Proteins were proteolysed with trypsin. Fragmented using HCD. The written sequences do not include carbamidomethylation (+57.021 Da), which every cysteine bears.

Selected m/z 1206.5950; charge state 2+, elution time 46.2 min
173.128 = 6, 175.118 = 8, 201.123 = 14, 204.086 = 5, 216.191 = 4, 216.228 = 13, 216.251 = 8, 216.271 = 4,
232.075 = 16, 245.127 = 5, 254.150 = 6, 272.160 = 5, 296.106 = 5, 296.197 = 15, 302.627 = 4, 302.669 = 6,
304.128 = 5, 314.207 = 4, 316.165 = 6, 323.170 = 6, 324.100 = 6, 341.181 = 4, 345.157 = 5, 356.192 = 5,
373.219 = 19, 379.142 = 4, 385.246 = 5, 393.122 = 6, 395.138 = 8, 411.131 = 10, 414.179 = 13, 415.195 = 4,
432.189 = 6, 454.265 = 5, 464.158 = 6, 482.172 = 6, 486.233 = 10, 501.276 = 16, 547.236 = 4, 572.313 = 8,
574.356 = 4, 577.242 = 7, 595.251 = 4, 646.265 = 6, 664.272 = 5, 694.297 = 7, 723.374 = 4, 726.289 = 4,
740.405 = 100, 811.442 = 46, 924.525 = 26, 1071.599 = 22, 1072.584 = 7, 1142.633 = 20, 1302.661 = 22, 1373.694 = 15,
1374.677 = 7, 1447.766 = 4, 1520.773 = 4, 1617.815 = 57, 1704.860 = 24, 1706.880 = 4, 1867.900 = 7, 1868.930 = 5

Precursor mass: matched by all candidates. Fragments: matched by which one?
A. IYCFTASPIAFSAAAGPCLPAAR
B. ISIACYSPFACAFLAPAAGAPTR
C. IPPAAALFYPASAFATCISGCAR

B.

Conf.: 0.99
Matched peaks:
- y8+, 740.405
- y16+, 1617.815
- y9+, 811.442
- y10+, 924.525
- y17+, 1704.860
- y11+, 1071.599
- y13+, 1302.661
- y12+, 1142.633
- y3+, 373.219
- y5+, 501.276
- AC internal, 232.075
- b3-H2O+, 296.197
- y14+, 1373.694
- b2+, 201.123
- CYS internal, 411.131
- ACY internal, 395.138
- y6+, 572.313
- y1+, 175.118
- PFACAF internal, 694.297
- y18+, 1867.900
- CY internal, 324.100
- SIAC internal, 432.189
- PFA internal, 316.165
- CYS-H2O internal, 393.122
- ACYS internal, 482.172
- SIA-H2O internal, 254.150
- a2+, 173.128
- y3-NH3+, 356.192
- IAC internal, 345.157
- SIA internal, 272.160
- PF internal, 245.127
- b4+, 385.246
- CY-CO internal, 296.106
- PFACA internal, 547.236
- FAC internal, 379.142
- b3+, 314.207
- y15+, 1520.773
- y8-NH3+, 723.374